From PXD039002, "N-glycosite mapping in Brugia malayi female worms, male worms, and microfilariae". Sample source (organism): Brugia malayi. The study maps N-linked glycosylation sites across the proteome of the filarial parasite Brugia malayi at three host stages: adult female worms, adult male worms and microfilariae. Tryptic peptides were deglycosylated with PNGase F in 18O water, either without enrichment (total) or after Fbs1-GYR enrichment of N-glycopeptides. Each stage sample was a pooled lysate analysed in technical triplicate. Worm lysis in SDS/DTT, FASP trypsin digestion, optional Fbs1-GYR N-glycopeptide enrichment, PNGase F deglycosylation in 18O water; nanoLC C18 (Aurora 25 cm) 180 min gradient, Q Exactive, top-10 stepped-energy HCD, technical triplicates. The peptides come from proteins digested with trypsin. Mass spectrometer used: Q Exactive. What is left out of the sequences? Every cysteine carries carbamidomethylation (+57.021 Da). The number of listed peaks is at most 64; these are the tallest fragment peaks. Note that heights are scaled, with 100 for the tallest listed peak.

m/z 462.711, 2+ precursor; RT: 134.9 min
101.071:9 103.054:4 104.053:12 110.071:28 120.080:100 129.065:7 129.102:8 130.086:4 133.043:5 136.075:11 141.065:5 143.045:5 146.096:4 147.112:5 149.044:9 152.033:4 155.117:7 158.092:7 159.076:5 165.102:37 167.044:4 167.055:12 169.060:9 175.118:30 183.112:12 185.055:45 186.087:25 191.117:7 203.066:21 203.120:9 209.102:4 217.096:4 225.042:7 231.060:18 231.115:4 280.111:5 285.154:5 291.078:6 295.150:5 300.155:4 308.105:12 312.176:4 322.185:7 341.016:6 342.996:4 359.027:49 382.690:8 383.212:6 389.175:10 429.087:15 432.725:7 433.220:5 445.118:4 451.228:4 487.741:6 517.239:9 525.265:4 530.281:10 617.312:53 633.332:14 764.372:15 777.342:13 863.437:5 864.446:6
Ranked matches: {"FCSFAHR": 0.99}
Mods: only the fixed ones
Elemental formula: C41H57N13O10S
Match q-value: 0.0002
Source protein: Galectin (bma-lec-1, A0A0K0JMF7)
Location: 248-254
Taxon: Brugia malayi
Stretches of unproven order: none
Annotation: 110.07 immonium H; 120.08 immonium F; 133.04 immonium C(cam); 158.09 y1-NH3+; 175.12 y1+; 280.11 a2+; 295.15 y2-NH3+; 300.16 y5-H2O++; 308.11 b2+; 312.18 y2+; 383.21 y3+; 389.18 y6++; 530.28 y4+; 617.31 y5+; 777.34 y6+